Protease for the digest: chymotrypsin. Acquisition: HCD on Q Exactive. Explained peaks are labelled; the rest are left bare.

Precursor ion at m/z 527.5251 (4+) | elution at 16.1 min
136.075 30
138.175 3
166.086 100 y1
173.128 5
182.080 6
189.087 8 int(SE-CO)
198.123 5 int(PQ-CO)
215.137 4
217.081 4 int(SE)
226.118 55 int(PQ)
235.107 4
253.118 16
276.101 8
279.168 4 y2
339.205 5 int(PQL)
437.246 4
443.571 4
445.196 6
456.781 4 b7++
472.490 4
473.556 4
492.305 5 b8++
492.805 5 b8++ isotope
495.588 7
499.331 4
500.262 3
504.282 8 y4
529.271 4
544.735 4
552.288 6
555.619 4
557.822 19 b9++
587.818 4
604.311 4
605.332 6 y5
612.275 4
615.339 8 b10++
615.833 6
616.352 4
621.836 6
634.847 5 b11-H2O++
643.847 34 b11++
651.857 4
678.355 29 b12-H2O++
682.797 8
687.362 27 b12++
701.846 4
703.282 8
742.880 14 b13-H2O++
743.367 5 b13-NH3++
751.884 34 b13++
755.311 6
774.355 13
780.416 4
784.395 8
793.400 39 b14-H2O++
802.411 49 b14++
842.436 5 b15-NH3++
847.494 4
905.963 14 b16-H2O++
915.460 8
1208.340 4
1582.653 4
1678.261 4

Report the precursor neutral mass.
2106.071 Da, which is the difference m/z − 1.00728 multiplied by 4.

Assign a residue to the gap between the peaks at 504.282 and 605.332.
The gap amounts to 101.050; the matching residue is threonine (T) at residue mass 101.048.

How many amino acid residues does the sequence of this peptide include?
Residue count: 18.

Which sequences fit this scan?
RKKKIEEAMDGSETPQLF - almost certain

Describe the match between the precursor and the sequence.
The computed m/z is 527.5268; the error is therefore -3.1 ppm.

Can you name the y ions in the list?
y1, y2, y4 and y5.

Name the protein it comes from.
Splicing factor 3B subunit 2 (Sf3b2, Q3UJB0), residues 750 to 767.

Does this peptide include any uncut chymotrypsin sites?
Cleavage was missed after L17, for a total of 1.